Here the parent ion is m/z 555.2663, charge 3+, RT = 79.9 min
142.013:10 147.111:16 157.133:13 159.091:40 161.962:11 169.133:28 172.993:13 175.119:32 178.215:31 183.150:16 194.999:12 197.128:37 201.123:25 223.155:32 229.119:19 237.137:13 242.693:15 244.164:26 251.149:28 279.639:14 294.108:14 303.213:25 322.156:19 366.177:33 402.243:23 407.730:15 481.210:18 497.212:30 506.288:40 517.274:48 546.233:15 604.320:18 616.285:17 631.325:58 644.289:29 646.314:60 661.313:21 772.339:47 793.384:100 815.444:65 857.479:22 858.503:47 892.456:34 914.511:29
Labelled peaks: 175.119 y1 +R, 402.243 y3 +VQ, 517.274 y4 +D, 646.314 y5 +E, 793.384 y6 +F, 892.456 y7 +V, 237.137 b2 +VH, 366.177 b3 +E, 497.212 b4 +M, 644.289 b5 +F, 772.339 b6 +Q
Plausible peptides:
1. VHEMFQVFEDVQR - confident
Modifications: none | Precursor mass error: -3.2 ppm | Matched intensity: 36% | Bonds covered: 10 of 12 | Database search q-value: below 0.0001 | Protein's organism: Homo sapiens

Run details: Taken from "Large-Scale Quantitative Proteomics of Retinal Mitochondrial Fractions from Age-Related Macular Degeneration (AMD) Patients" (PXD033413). The sample was taken from Homo sapiens. Experimental condition: material: retinal pigment epithelium, organelle-enriched fraction; clinical group: no AMD (Minnesota Grading System stage 1). Protein digestion was performed with trypsin. Instrument for these spectra: Orbitrap Fusion Lumos.